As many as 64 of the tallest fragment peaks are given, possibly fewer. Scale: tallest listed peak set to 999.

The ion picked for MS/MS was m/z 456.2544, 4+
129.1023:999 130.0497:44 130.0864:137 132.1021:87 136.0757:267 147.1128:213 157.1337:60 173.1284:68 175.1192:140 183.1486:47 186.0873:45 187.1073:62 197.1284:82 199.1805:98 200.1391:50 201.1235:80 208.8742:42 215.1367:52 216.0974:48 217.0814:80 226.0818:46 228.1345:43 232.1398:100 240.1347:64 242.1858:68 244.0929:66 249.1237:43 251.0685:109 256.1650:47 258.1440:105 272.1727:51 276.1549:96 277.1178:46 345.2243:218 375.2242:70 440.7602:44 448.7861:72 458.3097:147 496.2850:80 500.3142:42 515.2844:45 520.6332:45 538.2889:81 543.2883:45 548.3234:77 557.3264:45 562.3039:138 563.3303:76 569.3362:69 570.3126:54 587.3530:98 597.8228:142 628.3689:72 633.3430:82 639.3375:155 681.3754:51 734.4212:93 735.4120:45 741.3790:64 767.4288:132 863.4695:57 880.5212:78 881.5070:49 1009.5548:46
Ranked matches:
- IKVSEAANELKTYVEK - 0.99
Chemical formula: C81H136N20O27 | Precursor error: +0.1 ppm | Cleavages seen: 14 of 15 | Order not shown by the fragments: S4-E5
Labelled peaks: y1-H2O at 129.1023, y1-NH3 at 130.0864, Imm-Y at 136.0757, y1 at 147.1128, b2 at 242.1858, y2-H2O at 258.1440, y2 at 276.1549, y3 at 375.2242, y7^2+ at 440.7602, y8-H2O^2+ at 496.2850, y4 at 538.2889, b5 at 557.3264, y9^2+ at 562.3039, y15^3+ at 570.3126, y10^2+ at 597.8228, b6 at 628.3689, y11^2+ at 633.3430, y5 at 639.3375, y13^2+ at 741.3790, y6 at 767.4288, y7 at 880.5212, y8 at 1009.5548

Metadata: The material is from Pocillopora acuta. Sample details: material: whole larvae (pool of 10); time: planula larva. Digestion: trypsin. Spectra from Q Exactive HF, fragmentation method HCD.